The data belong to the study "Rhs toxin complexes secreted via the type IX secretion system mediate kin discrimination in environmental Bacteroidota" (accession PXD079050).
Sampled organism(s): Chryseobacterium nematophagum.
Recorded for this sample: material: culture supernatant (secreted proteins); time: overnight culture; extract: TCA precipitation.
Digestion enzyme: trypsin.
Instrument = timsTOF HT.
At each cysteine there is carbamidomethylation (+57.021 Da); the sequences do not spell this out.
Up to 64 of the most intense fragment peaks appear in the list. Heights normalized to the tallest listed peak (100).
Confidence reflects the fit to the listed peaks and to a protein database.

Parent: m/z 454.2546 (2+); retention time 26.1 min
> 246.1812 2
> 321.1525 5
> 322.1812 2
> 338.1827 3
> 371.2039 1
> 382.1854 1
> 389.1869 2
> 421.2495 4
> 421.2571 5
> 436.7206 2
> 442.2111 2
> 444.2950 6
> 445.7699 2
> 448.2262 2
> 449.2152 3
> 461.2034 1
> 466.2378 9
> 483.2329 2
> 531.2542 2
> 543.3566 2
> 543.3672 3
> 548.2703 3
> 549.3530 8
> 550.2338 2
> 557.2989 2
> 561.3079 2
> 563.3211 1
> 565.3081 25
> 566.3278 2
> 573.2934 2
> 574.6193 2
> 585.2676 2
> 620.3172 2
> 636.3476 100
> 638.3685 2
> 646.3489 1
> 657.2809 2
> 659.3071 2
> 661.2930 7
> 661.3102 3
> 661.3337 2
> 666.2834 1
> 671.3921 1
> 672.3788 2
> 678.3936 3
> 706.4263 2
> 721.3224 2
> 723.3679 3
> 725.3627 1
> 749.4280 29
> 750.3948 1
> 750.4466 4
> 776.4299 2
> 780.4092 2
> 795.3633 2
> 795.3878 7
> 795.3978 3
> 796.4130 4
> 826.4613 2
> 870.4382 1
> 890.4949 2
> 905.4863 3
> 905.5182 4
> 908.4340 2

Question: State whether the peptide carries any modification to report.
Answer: No modification to report.

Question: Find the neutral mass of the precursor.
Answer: 906.495 Da; that is (m/z − 1.00728) times 2.

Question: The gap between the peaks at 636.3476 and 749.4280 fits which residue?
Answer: With a residue mass of 113.0841, leucine or isoleucine (L/I) matches the gap of 113.0804.

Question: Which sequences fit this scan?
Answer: SAIAVQYR, probability 99%

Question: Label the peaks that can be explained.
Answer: 636.3476 y5 | 749.4280 y6 | 565.3081 y4 | 466.2378 y3 | 321.1525 y2-NH3 | 449.2152 y3-NH3 | 338.1827 y2 | 448.2262 y3-H2O

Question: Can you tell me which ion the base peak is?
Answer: Identity of m/z 636.3476: y5 - the last 5 residues (AVQYR), charge 1+.

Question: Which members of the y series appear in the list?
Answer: y2, y3, y4, y5 and y6.